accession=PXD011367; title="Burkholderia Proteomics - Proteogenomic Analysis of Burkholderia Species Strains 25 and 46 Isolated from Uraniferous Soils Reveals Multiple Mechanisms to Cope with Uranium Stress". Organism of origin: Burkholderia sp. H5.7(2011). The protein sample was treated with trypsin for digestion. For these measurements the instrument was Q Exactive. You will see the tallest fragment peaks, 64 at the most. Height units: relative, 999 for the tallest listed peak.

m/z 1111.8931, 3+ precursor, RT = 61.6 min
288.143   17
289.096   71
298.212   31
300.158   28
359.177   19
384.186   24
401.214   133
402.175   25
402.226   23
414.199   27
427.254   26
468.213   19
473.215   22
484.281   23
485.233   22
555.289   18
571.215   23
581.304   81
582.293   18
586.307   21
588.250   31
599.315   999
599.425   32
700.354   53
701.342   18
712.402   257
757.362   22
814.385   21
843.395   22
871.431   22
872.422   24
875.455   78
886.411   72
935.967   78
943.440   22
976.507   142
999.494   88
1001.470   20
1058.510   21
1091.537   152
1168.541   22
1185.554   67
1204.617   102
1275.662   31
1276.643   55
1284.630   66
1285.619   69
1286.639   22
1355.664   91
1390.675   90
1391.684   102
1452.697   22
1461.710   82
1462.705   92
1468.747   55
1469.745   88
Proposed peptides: not identified